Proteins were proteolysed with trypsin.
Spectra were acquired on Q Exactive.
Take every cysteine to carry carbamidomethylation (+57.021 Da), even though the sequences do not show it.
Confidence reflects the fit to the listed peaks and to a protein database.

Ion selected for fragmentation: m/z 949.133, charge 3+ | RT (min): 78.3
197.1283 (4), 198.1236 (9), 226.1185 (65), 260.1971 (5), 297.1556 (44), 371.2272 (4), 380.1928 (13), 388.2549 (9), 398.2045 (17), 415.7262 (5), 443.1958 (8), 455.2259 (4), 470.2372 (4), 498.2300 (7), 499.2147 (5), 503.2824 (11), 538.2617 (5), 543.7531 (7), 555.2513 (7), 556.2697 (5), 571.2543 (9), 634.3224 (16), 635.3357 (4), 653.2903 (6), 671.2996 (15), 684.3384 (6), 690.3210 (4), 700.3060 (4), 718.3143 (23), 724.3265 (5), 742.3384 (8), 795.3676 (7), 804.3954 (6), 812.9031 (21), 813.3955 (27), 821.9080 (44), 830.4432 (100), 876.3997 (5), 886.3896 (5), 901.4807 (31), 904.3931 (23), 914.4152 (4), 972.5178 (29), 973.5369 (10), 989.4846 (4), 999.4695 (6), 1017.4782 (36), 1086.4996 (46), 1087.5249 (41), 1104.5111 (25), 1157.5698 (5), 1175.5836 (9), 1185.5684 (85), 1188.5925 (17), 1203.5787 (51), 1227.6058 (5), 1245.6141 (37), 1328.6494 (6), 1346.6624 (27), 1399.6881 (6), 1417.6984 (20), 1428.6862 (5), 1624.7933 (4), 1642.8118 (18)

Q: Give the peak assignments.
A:
y(2) +LK: 260.1971
y(3) +Q: 388.2549
y(4) +D: 503.2824
y(5) +M: 634.3224
y(7) +PV: 830.4432
y(7)^2: 415.7262
y(8) +A: 901.4807
y(9) +A: 972.5178
y(11) +TD: 1188.5925
y(12) +G: 1245.6141
y(13) +T: 1346.6624
y(14) +A: 1417.6984
y(16) +PQ: 1642.8118
y(16)^2: 821.9080
b(5): 498.2300
b(6) +G: 555.2513
b(7) +Y: 718.3143
b(8) +W: 904.3931
b(9) +L: 1017.4782
b(10) +S: 1104.5111
b(11) +V: 1203.5787
b(13) +PQ: 1428.6862
y(3)-17: 371.2272
y(12)-18: 1227.6058
y(13)-18: 1328.6494
y(14)-18: 1399.6881
y(16)-18: 1624.7933
y(16)-18^2: 812.9031
y(16)-17^2: 813.3955
b(7)-18: 700.3060
b(8)-18: 886.3896
b(9)-18: 999.4695
b(10)-18: 1086.4996
b(10)-18^2: 543.7531
b(11)-18: 1185.5684
a(5): 470.2372
a(7): 690.3210
a(8): 876.3997
a(9): 989.4846
a(11): 1175.5836
VP internal: 197.1283
PQ-28 internal: 198.1236
PQ internal: 226.1185
PQA internal: 297.1556
PQAT internal: 398.2045
PVMD internal: 443.1958
PQATG internal: 455.2259
PQATGT internal: 556.2697
PVMDQ internal: 571.2543
PVMDQL internal: 684.3384

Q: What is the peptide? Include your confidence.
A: TASTHGYWLSVPQATGTDAAPVMDQLK (confidence 99%)

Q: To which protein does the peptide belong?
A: Iron ABC transporter (MXAN_6081, Q1CZF7), residues 140 to 166.

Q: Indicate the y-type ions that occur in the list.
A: y2, y3, y4, y5, y7, y8, y9, y11, y12, y13, y14 and y16.